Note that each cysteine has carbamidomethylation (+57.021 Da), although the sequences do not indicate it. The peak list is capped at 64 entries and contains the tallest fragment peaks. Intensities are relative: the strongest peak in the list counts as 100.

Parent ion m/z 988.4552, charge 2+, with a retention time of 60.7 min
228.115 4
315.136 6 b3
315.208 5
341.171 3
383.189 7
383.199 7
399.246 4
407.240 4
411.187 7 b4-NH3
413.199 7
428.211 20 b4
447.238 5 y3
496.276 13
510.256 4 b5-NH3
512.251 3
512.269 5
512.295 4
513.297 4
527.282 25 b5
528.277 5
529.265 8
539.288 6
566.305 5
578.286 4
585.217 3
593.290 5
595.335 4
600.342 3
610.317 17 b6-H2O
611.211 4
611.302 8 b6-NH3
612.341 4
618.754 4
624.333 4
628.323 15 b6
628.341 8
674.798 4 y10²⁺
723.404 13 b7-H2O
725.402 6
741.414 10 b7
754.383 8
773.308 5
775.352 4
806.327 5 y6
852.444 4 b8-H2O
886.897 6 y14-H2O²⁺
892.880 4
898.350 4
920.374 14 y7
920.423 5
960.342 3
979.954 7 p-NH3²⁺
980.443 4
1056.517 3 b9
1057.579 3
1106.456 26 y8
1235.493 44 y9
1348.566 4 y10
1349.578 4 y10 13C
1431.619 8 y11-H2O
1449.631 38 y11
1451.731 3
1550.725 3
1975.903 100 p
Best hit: ANELVTIEWNDDEHYK
Posterior probability: 99%
Precursor mass error: -0.0 ppm
Protein: chitinase (LOC116043514, A0A8D0AGS5)
Observed mass: 1974.896 Da

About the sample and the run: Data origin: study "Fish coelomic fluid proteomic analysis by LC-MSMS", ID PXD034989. Enzyme: trypsin. MS instrument: timsTOF Pro.